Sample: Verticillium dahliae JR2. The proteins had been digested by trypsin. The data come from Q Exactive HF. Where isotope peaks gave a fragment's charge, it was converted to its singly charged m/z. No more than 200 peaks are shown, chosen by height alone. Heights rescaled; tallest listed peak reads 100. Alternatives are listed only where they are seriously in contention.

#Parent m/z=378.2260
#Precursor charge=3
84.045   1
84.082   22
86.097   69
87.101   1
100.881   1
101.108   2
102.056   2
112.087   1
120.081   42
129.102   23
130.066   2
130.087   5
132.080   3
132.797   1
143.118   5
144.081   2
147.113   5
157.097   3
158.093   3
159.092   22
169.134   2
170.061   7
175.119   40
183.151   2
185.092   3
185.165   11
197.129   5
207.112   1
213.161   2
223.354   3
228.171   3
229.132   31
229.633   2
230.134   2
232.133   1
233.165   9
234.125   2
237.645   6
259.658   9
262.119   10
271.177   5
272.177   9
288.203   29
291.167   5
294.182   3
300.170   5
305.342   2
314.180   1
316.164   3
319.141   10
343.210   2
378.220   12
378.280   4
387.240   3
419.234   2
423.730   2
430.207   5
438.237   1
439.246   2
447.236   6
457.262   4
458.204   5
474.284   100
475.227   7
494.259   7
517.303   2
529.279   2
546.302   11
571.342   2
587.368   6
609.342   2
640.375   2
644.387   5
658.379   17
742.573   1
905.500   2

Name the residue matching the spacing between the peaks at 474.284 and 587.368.
A residue mass of 113.084, that of leucine or isoleucine (L/I), matches the observed gap of 113.084.

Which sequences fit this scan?
1. VKNFGIWIR: firm

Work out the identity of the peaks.
175.119 (y_1) | 288.203 (y_2) | 474.284 (y_3) | 237.645 (y_3++) | 587.368 (y_4) | 644.387 (y_5) | 905.500 (y_7) | 517.303 (y_8++) | 228.171 (b_2) | 546.302 (b_5) | 158.093 (y_1-NH3) | 271.177 (y_2-NH3) | 457.262 (y_3-NH3) | 229.132 (y_3-NH3++) | 529.279 (b_5-NH3) | 234.125 (internal NF-CO) | 262.119 (internal NF) | 272.177 (internal IW-CO) | 300.170 (internal IW) | 319.141 (internal NFG) | 447.236 (internal KNFG) | 84.082 (immonium K-NH3) | 86.097 (immonium L/I) | 101.108 (immonium K) | 112.087 (immonium R-NH3) | 120.081 (immonium F) | 159.092 (immonium W) | 87.101 (immonium L/I isotope) | 229.633 (y_3-NH3++ isotope)